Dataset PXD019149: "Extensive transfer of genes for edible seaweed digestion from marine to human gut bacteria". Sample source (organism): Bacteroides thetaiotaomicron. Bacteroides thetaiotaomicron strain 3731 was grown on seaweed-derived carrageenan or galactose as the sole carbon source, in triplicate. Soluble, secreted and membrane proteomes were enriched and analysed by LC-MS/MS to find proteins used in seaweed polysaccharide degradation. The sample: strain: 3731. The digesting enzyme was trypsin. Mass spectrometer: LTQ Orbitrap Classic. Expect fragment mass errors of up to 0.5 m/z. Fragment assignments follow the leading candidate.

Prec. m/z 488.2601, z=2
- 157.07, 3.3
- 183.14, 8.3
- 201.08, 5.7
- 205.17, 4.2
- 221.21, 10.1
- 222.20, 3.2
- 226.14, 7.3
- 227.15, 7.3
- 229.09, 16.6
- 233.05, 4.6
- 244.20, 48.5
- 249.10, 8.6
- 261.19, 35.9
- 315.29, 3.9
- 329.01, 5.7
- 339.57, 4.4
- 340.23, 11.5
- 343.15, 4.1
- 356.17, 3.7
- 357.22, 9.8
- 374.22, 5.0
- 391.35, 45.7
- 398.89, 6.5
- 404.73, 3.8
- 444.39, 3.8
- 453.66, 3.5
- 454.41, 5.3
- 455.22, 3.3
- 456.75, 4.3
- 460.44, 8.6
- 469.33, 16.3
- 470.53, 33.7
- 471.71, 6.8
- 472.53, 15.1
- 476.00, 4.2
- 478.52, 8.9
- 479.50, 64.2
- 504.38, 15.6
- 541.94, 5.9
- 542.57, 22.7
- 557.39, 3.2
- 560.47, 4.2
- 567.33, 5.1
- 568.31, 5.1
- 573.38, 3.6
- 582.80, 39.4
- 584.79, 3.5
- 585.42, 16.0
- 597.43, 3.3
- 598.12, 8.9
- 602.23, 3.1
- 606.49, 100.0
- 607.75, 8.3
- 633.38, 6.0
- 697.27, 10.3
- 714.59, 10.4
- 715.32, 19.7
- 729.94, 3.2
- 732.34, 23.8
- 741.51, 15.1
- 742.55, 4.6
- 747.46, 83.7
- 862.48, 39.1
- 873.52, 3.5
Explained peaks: 244.20 y2, 391.35 y3, 504.38 y4, 633.38 y5, 747.46 y6, 862.48 y7, 229.09 b2, 343.15 b3, 585.42 b5, 732.34 b6, 226.14 y2-H2O, 567.33 b5-H2O, 715.32 b6-NH3, 201.08 a2, 315.29 a3, 557.39 a5, 479.50 p-H2O 2+
Call: IDNELFPK 0.99
Modifications: none; Chemical formula: C45H70N10O14; Precursor error: -1.7 ppm; Residues whose order the peaks leave open: P7-K8